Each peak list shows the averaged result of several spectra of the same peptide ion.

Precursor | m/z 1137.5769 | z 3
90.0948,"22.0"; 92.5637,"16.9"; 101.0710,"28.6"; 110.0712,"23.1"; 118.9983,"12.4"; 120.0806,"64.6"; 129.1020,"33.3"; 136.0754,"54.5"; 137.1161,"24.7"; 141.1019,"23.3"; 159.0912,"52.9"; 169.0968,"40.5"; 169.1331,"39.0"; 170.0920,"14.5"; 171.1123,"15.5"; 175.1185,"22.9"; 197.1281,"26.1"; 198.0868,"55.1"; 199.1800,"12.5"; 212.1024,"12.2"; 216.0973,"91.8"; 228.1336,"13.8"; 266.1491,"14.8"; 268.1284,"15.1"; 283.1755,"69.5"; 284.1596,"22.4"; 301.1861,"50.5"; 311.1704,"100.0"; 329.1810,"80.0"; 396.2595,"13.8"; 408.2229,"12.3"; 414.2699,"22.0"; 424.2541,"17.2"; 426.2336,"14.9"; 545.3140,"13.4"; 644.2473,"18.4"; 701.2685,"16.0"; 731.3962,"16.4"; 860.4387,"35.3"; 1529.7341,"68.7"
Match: GGTLIPVQTAQGVSNNCKLPGGETIDEWALWR (tentative, 60%)
Annotated peaks:
m/z 101.07: immonium Q
m/z 159.09: immonium W
m/z 169.13: PV-CO internal
m/z 175.12: y1
m/z 197.13: PV internal
m/z 198.09: b3-H2O
m/z 212.10: PGG internal
m/z 216.10: b3
m/z 228.13: VQ internal
m/z 301.19: a4
m/z 311.17: b4-H2O
m/z 329.18: b4
m/z 396.26: KLPG internal
m/z 424.25: b5-H2O
m/z 426.23: PVQT internal
m/z 545.31: y4
m/z 731.40: y5
m/z 860.44: y6
m/z 1529.73: y13

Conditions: Taxonomy: Escherichia coli. Which fragmentation method? HCD.